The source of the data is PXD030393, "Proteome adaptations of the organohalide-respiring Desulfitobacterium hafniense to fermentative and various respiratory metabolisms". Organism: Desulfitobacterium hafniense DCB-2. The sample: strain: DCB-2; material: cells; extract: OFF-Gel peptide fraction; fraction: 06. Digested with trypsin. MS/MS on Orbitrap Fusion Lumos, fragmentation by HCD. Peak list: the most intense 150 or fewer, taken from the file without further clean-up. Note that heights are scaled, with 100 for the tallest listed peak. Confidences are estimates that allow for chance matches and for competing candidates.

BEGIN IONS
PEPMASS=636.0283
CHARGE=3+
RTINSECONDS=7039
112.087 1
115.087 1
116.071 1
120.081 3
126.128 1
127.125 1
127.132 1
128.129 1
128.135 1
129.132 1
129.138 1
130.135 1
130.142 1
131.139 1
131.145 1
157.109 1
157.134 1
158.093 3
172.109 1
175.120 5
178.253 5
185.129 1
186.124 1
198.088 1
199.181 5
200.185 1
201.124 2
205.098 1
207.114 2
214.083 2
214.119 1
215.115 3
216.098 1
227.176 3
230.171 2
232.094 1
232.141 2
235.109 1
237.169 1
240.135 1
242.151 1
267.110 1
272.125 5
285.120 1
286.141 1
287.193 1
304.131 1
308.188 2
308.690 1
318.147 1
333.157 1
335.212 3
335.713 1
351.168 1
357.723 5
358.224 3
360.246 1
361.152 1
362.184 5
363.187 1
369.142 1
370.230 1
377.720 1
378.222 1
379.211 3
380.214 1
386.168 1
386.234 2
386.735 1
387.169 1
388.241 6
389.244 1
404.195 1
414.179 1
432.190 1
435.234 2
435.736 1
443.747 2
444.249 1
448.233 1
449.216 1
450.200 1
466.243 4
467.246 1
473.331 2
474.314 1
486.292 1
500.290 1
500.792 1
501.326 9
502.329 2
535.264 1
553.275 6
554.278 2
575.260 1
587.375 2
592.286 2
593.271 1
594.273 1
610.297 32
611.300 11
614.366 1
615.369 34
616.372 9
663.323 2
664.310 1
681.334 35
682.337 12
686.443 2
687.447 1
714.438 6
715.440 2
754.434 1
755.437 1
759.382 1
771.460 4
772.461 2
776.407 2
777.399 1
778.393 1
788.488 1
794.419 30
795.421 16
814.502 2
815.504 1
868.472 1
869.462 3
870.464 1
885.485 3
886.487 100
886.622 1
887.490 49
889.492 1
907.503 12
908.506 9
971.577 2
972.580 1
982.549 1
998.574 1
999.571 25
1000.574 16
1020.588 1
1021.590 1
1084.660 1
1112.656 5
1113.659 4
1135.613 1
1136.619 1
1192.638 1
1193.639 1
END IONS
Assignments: 175.12 = y1, 232.14 = y2, 379.21 = y3, 466.24 = y4, 553.28 = y5, 610.30 = y6, 681.33 = y7, 794.42 = y8, 907.50 = y9, 1020.59 = y10, 1135.61 = y11, 1192.64 = y12, 287.19 = b1, 388.24 = b2, 501.33 = b3, 615.37 = b4, 714.44 = b5, 771.46 = b6, 886.49 = b7, 999.57 = b8, 1112.66 = b9, 157.11 = y1-H2O, 158.09 = y1-NH3, 215.12 = y2-NH3, 362.18 = y3-NH3, 448.23 = y4-H2O, 449.22 = y4-NH3, 535.26 = y5-H2O, 592.29 = y6-H2O, 593.27 = y6-NH3, 663.32 = y7-H2O, 664.31 = y7-NH3, 776.41 = y8-H2O, 777.40 = y8-NH3, 889.49 = y9-H2O, 370.23 = b2-H2O, 754.43 = b6-NH3, 868.47 = b7-H2O, 869.46 = b7-NH3, 982.55 = b8-NH3, 360.25 = a2, 473.33 = a3, 587.38 = a4, 686.44 = a5, 971.58 = a8, 1084.66 = a9, 157.13 = internal LA-CO, 185.13 = internal LA, 186.12 = internal NV-CO, 198.09 = internal AGS-H2O, 199.18 = internal II-CO, 205.10 = internal FG, 207.11 = internal SF-CO, 214.08 = internal GSS-H2O, 214.12 = internal NV, 216.10 = internal AGS, 227.18 = internal II, 232.09 = internal GSS, 235.11 = internal SF, 242.15 = internal LAG, 272.13 = internal VGD, 286.14 = internal GDI, 386.17 = internal NVGD, 112.09 = imm. R-NH3, 120.08 = imm. F, 230.17 = intact tag, 126.13 = reporter, 127.13 = reporter, 127.13 = reporter, 128.13 = reporter, 128.14 = reporter, 129.13 = reporter, 129.14 = reporter, 130.14 = reporter, 130.14 = reporter, 131.14 = reporter, 131.15 = reporter, 200.19 = internal II-CO 13C, 363.19 = y3-NH3 13C, 380.21 = y3 13C, 389.24 = b2 13C, 467.25 = y4 13C, 502.33 = b3 13C, 554.28 = y5 13C, 594.27 = y6-NH3 13C, 611.30 = y6 13C, 616.37 = b4 13C, 682.34 = y7 13C, 687.45 = a5 13C, 715.44 = b5 13C, 755.44 = b6-NH3 13C, 772.46 = b6 13C, 795.42 = y8 13C, 870.46 = b7-NH3 13C, 887.49 = b7 13C, 908.51 = y9 13C, 972.58 = a8 13C, 1000.57 = b8 13C, 1021.59 = y10 13C, 1113.66 = b9 13C, 1136.62 = y11 13C, 1193.64 = y12 13C
Possible peptides: {"(tmt)-GTLNVGDIILAGSSFGR": "very high, 99%"}
Mods: a TMT 6/10/11-plex tag on the N-terminus
Theoretical neutral mass: 1905.0523 Da
Error: +5.7 ppm
From protein: Translation initiation factor IF-2 (infB, Q24UI6)
Protein positions: 671-687
Organism: Desulfitobacterium hafniense
Precursor neutral mass: 1905.063 Da